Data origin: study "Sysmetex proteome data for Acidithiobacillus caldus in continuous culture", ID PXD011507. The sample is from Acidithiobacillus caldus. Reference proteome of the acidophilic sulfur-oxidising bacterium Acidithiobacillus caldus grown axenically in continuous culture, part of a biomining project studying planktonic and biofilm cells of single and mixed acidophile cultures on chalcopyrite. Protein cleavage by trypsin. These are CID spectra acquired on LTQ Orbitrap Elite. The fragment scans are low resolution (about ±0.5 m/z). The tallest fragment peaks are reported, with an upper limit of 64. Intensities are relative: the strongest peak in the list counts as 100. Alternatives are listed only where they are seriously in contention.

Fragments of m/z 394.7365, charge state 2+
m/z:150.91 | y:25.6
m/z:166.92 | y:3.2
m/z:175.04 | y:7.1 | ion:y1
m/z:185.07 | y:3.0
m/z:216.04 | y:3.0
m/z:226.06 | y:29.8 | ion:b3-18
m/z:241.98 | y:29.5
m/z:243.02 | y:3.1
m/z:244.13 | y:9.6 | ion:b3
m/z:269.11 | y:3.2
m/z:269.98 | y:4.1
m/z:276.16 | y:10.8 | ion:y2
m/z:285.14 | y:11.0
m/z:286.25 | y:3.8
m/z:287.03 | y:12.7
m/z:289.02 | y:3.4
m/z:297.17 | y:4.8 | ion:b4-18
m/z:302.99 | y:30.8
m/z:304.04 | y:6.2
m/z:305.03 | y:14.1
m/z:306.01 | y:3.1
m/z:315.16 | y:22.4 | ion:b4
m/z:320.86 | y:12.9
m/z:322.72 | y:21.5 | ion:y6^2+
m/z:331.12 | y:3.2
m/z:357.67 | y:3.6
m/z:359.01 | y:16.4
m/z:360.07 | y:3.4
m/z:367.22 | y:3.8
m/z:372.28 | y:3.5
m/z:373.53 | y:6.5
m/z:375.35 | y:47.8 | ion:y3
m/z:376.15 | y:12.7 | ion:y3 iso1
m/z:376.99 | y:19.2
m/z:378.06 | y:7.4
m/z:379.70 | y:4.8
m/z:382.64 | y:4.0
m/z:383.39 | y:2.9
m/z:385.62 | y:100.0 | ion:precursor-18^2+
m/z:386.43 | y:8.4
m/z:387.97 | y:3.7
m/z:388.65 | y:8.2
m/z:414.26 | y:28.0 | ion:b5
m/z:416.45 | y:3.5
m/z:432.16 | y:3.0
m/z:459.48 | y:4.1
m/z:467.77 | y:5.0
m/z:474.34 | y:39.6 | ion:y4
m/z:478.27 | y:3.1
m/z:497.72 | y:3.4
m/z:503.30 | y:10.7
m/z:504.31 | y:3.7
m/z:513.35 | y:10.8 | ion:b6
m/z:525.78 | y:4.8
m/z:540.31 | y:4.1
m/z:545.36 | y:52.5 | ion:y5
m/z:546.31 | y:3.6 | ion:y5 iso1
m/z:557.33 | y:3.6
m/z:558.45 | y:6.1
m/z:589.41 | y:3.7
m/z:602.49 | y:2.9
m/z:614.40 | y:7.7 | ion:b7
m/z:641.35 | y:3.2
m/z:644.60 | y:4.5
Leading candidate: GSVAVVTR
Confidence: 0.99
Molecular formula: C33H61N11O11
Calculated mass: 787.4552 Da